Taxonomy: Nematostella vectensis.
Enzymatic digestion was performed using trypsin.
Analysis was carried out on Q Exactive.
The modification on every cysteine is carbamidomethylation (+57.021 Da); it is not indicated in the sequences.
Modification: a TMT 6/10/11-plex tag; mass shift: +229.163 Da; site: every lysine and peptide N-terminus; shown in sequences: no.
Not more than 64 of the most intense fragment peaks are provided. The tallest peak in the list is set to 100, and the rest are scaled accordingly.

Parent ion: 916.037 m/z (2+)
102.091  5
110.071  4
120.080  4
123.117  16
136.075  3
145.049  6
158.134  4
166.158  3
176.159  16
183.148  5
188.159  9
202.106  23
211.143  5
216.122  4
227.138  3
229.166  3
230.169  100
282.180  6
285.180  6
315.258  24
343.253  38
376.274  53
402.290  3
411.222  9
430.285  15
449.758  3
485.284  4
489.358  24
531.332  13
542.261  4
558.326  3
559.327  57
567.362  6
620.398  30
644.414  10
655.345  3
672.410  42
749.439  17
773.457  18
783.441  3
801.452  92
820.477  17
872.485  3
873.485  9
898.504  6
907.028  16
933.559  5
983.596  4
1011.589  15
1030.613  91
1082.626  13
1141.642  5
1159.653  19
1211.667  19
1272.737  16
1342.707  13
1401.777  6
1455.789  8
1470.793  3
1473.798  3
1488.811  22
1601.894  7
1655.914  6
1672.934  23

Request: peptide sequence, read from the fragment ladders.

The neutral mass is 1830.059 Da for the 2+ precursor at m/z 916.037.

y series, read from the C-terminus, starting from water plus a proton (19.018):
y1 376.274: +357.256 = K(+229.16)
y2 489.358: +113.084 = L/I
y3 620.398: +131.040 = M
y4 749.439: +129.041 = E
y5 820.477: +71.038 = A
y6 933.559: +113.082 = L/I
y7 1030.613: +97.054 = P
y8 1159.653: +129.040 = E
y9 1272.737: +113.084 = L/I
y10 1401.777: +129.040 = E
y11 1488.811: +87.034 = S
What is left from the last y ion to MH+: 342.26 = L/I with the terminal +229.16

Reading the b ions from the N-terminus, with a proton (1.007) as the start:
b1 343.253: +342.246 = L/I with the terminal +229.16
b2 430.285: +87.032 = S
b3 559.327: +129.042 = E
b4 672.410: +113.083 = L/I
b5 801.452: +129.042 = E
b6 898.504: +97.052 = P
b7 1011.589: +113.085 = L/I
b8 1082.626: +71.037 = A
b9 1211.667: +129.041 = E
b10 1342.707: +131.040 = M
b11 1455.789: +113.082 = L/I
Step from the final b ion to the whole peptide (MH+ - H2O): 357.27 = K(+229.16)

LSELEPLAEMLK is the matched peptide, and its calculated mass is 1830.058 Da. The masses do not tell L from I, so that choice is not read from the ladders.

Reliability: high, 99%
Peaks accounted for: 183.148 (PL-CO internal) | 211.143 (PL internal) | 230.169 (whole tag) | 282.180 (PLA internal) | 315.258 (a1) | 343.253 (b1) | 376.274 (y1) | 402.290 (a2) | 411.222 (EPLA internal) | 430.285 (b2) | 489.358 (y2) | 531.332 (a3) | 542.261 (PLAEM internal) | 559.327 (b3) | 620.398 (y3) | 644.414 (a4) | 655.345 (PLAEML internal) | 672.410 (b4) | 749.439 (y4) | 773.457 (a5) | 783.441 (b5-H2O) | 801.452 (b5) | 820.477 (y5) | 898.504 (b6) | 907.028 (precursor-H2O 2+) | 933.559 (y6) | 983.596 (a7) | 1011.589 (b7) | 1030.613 (y7) | 1082.626 (b8) | 1141.642 (y8-H2O) | 1159.653 (y8) | 1211.667 (b9) | 1272.737 (y9) | 1342.707 (b10) | 1401.777 (y10) | 1455.789 (b11) | 1470.793 (y11-H2O) | 1488.811 (y11)